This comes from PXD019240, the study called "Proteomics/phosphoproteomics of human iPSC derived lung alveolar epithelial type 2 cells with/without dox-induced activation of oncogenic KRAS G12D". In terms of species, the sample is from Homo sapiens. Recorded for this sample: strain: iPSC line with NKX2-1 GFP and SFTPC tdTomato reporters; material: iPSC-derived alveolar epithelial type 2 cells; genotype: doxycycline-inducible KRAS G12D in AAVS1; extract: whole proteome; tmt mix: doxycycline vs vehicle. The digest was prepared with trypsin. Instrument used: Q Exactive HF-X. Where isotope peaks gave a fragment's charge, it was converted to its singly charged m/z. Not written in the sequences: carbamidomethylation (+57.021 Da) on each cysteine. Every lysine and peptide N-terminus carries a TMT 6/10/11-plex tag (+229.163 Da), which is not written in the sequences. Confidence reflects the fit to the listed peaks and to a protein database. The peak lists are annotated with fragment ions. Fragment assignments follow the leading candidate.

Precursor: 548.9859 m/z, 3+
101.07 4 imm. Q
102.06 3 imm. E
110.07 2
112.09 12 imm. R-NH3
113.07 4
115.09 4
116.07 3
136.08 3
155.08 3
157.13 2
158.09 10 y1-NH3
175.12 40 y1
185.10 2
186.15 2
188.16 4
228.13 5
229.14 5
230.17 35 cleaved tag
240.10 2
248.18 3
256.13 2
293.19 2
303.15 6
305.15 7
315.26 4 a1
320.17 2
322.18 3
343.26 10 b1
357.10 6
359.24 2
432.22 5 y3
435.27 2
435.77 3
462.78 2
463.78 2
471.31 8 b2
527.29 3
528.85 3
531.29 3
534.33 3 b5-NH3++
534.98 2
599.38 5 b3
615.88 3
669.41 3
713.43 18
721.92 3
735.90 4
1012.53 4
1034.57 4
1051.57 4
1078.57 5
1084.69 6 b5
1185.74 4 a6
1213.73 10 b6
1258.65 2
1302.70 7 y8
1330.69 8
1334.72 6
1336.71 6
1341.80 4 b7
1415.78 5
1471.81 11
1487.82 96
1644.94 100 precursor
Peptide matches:
1. LQQQKEQER (high, 99%)
Elemental formula: C64[13C]8H123N19[15N]2O22
Share of listed intensity explained: 49%
Backbone bonds with an ion: 7 of 8
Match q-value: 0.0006
Measured neutral mass: 1643.936 Da